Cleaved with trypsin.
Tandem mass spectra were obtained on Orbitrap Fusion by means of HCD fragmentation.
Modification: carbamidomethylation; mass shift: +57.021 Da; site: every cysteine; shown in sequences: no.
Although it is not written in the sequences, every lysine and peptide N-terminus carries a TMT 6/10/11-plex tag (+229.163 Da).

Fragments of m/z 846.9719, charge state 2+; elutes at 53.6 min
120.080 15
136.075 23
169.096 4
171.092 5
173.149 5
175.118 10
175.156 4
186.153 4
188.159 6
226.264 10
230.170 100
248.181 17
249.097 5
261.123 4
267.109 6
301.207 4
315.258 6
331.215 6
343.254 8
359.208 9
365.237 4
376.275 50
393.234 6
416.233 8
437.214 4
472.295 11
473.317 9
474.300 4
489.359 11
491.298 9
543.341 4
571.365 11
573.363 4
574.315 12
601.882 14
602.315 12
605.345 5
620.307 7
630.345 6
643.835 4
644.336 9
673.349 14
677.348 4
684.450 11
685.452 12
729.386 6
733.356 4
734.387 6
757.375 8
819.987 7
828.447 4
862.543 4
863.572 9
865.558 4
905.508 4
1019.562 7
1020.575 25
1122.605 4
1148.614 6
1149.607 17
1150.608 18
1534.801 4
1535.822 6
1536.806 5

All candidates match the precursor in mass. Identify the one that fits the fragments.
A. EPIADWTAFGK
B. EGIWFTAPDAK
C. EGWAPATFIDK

The answer is EGWAPATFIDK, option C. A count of matched b and y ions gives 2 for A, 3 for B and 7 for C.

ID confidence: 0.99
Peak labels: 120.080 F immonium, 230.170 intact tag, 331.215 a1, 359.208 b1, 376.275 y1, 416.233 b2, 491.298 y2, 574.315 a3, 602.315 b3, 630.345 y9-H2O++, 673.349 b4, 1020.575 y7